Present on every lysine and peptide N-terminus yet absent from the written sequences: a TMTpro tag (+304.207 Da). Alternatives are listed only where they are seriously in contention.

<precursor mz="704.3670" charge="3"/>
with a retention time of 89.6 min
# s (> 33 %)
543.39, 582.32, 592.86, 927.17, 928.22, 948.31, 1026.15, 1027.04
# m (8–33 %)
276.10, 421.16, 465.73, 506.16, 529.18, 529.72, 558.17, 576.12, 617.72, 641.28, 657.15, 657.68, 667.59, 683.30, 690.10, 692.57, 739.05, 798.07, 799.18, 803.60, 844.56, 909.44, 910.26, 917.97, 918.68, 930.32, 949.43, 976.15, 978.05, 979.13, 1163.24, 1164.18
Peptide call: GITISTAHVEYETETR
Probability: 0.99
Mods: only the fixed ones; Chemical formula: C85[13C]7H148N22[15N]2O32; Precursor mass error: -3.6 ppm; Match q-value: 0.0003; Order not fixed by the main ion series: G1-T3, I4-T6, T13-E14, T15-R16
What each peak is: 276.10 y2 | 506.16 y4 | 543.39 b8²⁺ | 558.17 b3-H2O | 576.12 b3 | 582.32 y9²⁺ | 592.86 b9²⁺ | 617.72 y10²⁺ | 657.15 b10²⁺ | 739.05 b11²⁺ | 798.07 y6 | 799.18 y6 iso1 | 803.60 b12²⁺ | 909.44 b14-H2O²⁺ | 918.68 b14²⁺ | 927.17 y7 | 928.22 y7 iso1 | 930.32 b7-H2O | 948.31 b7 | 949.43 b7 iso1 | 1026.15 y8 | 1163.24 y9 | 1164.18 y9 iso1

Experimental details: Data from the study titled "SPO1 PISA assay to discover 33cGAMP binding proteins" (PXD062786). In terms of species, the sample is from Bacillus phage SPO1. Protein cleavage by trypsin. The peptide ions were fragmented by CID; the mass spectrometer was Orbitrap Eclipse. Fragments were measured at unit resolution, so match them within 0.5 m/z.